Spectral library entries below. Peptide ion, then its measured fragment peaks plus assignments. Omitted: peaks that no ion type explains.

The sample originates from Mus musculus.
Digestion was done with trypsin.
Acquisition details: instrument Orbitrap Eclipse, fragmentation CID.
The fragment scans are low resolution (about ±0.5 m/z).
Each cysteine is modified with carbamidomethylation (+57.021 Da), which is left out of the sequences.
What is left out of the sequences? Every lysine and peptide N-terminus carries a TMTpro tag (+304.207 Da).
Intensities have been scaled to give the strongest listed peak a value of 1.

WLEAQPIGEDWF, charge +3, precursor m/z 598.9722
(352.20 0.04) = y(2),
(367.27 0.10) = b(3)^2,
(402.87 0.52) = b(4)^2,
(466.97 0.30) = b(5)^2,
(491.36 0.10) = b(1),
(515.43 0.03) = b(6)^2,
(571.93 0.15) = b(7)^2,
(653.44 0.06) = y(5),
(664.97 0.14) = b(9)^2,
(722.50 0.13) = b(10)^2,
(733.55 0.44) = b(3),
(734.37 0.06) = b(3) iso1,
(804.59 0.06) = b(4),
(815.48 1.00) = b(11)^2,
(845.37 0.14) = y(7)-H2O,
(863.46 0.47) = y(7),
(932.77 0.52) = b(5),
(1142.72 0.04) = b(7),
(1328.85 0.02) = b(9),
(1443.82 0.08) = b(10)
Confidence: 99%

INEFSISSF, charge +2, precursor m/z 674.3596
(253.18 0.10) = y(2),
(322.25 0.03) = y(3)-H2O,
(340.23 0.27) = y(3),
(418.35 0.03) = b(1),
(453.35 0.08) = y(4),
(661.54 0.07) = b(3),
(665.49 0.10) = precursor-H2O^2,
(808.63 0.19) = b(4),
(877.70 0.15) = b(5)-H2O,
(895.65 0.24) = b(5),
(930.51 0.04) = y(8),
(1008.72 1.00) = b(6),
(1095.67 0.28) = b(7),
(1164.70 0.03) = b(8)-H2O
Confidence: 99%

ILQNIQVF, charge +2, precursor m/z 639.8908
(265.16 0.26) = y(2),
(393.39 0.29) = y(3),
(630.90 0.38) = precursor-H2O^2,
(773.62 0.20) = b(4),
(886.72 0.67) = b(5),
(1014.72 1.00) = b(6)
Confidence: 99%

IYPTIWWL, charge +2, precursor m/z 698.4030
(318.23 0.17) = y(2),
(418.51 0.07) = b(1),
(504.38 0.22) = y(3),
(689.52 0.05) = precursor-H2O^2,
(779.75 0.04) = b(4),
(815.62 0.06) = y(6),
(892.66 0.63) = b(5),
(978.61 0.05) = y(7),
(1078.71 1.00) = b(6),
(1079.69 0.05) = b(6) iso1
Confidence: 99%